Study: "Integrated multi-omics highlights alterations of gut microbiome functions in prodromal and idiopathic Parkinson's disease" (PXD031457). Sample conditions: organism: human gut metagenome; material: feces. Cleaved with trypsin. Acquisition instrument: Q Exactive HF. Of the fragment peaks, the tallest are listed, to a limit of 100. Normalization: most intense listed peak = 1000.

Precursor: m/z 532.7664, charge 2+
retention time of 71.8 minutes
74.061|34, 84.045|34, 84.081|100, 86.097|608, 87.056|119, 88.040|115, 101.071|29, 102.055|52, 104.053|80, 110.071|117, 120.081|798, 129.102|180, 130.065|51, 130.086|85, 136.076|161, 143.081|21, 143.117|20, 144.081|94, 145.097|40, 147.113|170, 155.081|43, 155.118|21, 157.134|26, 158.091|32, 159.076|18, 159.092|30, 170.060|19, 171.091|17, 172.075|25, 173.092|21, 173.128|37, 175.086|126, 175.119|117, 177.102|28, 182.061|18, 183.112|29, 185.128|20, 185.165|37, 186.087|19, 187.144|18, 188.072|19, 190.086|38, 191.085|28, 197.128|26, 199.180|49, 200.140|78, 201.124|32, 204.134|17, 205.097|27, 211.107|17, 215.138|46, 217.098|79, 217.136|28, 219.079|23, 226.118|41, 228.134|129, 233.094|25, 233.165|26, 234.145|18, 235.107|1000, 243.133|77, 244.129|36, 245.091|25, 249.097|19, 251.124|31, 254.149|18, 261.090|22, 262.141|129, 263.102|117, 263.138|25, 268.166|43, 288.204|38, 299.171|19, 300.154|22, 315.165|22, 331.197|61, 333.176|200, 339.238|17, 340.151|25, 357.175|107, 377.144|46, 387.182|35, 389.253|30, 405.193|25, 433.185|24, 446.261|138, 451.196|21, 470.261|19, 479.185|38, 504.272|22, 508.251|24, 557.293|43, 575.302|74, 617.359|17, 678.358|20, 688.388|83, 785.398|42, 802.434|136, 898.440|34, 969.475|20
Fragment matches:
y1 +K: 147.113
y2 +D: 262.141
y3 +A: 333.176
y4 +I: 446.261
y5 +E: 575.302
y6 +L: 688.388
y7 +N: 802.434
b2 +DF: 263.102
b3 +N: 377.144
y1-H2O: 129.102
y1-NH3: 130.086
y2-H2O: 244.129
y3-H2O: 315.165
y5-H2O: 557.293
b2-H2O: 245.091
a1: 88.040
a2: 235.107
internal IA-CO: 157.134
internal IA: 185.128
internal NL-CO: 200.140
internal LE-CO: 215.138
internal NL: 228.134
internal LE: 243.133
internal IAD: 300.154
internal NLE: 357.175
internal NLEI: 470.261
imm. E-H2O: 84.045
imm. K-NH3: 84.081
imm. L/I: 86.097
imm. N: 87.056
imm. E: 102.055
imm. F: 120.081
Peptide call: DFNLEIADK
Probability correct: 99%
Molecular formula: C47H73N11O17; Error: -0.3 ppm; Explained intensity: 66%; Order not shown by the fragments: D1-F2